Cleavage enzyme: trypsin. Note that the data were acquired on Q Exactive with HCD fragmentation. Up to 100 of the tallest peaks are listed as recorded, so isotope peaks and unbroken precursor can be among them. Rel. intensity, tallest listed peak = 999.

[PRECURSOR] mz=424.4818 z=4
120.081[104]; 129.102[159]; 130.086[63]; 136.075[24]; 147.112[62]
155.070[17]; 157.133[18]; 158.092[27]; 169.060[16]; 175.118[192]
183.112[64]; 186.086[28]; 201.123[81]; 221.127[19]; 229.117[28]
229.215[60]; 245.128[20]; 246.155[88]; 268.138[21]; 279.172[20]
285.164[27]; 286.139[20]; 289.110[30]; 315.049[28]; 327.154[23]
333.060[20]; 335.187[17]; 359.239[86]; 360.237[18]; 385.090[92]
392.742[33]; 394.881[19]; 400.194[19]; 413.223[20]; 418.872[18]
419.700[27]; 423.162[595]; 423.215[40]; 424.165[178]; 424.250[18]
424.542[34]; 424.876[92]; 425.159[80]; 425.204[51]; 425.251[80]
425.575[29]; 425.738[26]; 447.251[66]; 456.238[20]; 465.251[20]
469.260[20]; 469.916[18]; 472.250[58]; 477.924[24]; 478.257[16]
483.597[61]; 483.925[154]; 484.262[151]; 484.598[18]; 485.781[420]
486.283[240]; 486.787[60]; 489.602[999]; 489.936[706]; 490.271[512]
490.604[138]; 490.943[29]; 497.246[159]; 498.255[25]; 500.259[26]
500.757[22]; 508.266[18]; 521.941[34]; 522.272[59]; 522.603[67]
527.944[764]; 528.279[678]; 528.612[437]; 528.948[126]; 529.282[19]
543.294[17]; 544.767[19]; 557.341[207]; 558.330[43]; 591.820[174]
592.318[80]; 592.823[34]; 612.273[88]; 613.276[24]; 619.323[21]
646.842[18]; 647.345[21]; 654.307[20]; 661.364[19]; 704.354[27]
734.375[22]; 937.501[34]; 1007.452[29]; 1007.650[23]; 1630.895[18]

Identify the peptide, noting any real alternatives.
  LDQRPDWARPATLR (secure)

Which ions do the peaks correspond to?
158.09 = y1-NH3, 175.12 = y1, 201.12 = a2, 229.12 = b2, 279.17 = y5^2+, 285.16 = QR internal, 392.74 = y7^2+, 394.88 = y10^3+, 400.19 = DQR internal, 485.78 = y8^2+, 486.28 = y8^2+ M+1, 486.79 = y8^2+ M+2, 489.60 = y12^3+, 489.94 = y12^3+ M+1, 490.27 = y12^3+ M+2, 490.60 = y12^3+ M+3, 497.25 = DQRP internal, 527.94 = y13^3+, 528.28 = y13^3+ M+1, 528.61 = y13^3+ M+2, 528.95 = y13^3+ M+3, 543.29 = y9^2+, 557.34 = y5, 591.82 = y10^2+, 592.32 = y10^2+ M+1, 592.82 = y10^2+ M+2, 661.36 = y11-NH3^2+, 704.35 = b12^2+